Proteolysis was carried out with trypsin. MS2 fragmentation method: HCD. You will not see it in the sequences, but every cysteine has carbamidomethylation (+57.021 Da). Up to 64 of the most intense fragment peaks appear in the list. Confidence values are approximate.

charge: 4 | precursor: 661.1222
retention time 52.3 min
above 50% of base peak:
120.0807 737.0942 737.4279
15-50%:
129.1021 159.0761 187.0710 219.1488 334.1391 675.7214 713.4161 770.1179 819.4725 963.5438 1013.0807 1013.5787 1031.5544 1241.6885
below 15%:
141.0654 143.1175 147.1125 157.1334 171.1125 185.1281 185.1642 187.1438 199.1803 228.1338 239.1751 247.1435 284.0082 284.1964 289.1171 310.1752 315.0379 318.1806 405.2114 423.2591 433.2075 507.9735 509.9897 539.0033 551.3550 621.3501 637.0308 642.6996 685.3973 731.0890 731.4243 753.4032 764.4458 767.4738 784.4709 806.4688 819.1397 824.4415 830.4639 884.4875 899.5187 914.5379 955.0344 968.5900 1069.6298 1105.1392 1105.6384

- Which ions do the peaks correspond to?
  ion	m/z
y1	147.11
y2	310.18
y3	423.26
y4	551.36
y7	884.49
y8	1031.55
y10	1241.69
y10²⁺	621.35
y11²⁺	685.40
y13²⁺	806.47
y15²⁺	899.52
y16²⁺	963.54
y16³⁺	642.70
y17²⁺	1013.08
y17³⁺	675.72
y18²⁺	1069.63
y18³⁺	713.42
y19²⁺	1105.14
y19³⁺	737.09
y20³⁺	770.12
y21³⁺	819.14
b2	187.07
b3	334.14
b4	433.21
y1-H2O	129.10
y16-NH3²⁺	955.03
a2	159.08
a4	405.21
VA-CO internal	143.12
AI-CO internal	157.13
VA internal	171.11
AI internal	185.13
FV-CO internal	219.15
VQ internal	228.13
FV internal	247.14
VAI internal	284.20
AFV internal	318.18
immonium F	120.08
y19³⁺ isotope	737.43
y21³⁺ isotope	819.47
y17²⁺ isotope	1013.58
y19²⁺ isotope	1105.64

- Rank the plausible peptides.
  DAFVAIVQSVKNKPLFFADKLYK
Est. probability: 0.99

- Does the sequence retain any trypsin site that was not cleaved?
  Cleavage did not occur after K11 and K20; the total is 2.

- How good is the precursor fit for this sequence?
  By calculation the m/z is 661.1243, which means an error of -3.1 ppm.